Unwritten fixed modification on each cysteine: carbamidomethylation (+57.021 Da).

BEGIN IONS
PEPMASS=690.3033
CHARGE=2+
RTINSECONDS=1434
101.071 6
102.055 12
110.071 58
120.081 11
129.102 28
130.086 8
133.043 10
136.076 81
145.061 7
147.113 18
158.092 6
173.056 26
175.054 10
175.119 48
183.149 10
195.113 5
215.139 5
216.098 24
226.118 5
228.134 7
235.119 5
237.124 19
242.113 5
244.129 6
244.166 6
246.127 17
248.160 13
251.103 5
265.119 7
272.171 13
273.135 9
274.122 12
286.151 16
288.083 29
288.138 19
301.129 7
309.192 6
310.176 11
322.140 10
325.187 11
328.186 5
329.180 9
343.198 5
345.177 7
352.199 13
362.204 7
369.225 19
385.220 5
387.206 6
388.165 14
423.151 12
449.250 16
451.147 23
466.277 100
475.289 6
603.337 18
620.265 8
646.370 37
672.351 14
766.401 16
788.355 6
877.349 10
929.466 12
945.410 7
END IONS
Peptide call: [Carbamyl]-EDYYYHPPPR (99%)
Elemental formula: C64H82N16O19 | Calculated mass: 1378.5942 Da | Precursor mass error: -1.6 ppm | Intensity explained: 54% | Protein's organism: Homo sapiens | Observed mass: 1378.592 Da | Residues whose order the peaks leave open: none
Matched peaks: 102.055 [immonium E], 110.071 [immonium H], 136.076 [immonium Y], 145.061 [a1+], 158.092 [y1-NH3+], 173.056 [b1+], 175.119 [y1+], 195.113 [PP internal], 235.119 [HP internal], 272.171 [y2+], 273.135 [YH-CO internal], 288.083 [b2+], 301.129 [YH internal], 352.199 [y3-NH3+], 369.225 [y3+], 423.151 [a3+], 449.250 [y4-NH3+], 451.147 [b3+], 466.277 [y4+], 603.337 [y5+], 766.401 [y6+], 929.466 [y7+]

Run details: Organism(s): Homo sapiens. Sample details: clinical group: histologically normal; time: adult; material: monocytes; extract: basic reversed-phase peptide fractionation; method: basic reversed-phase fractionation, LTQ Orbitrap Velos; fraction: 14. Note that fragmentation was by HCD.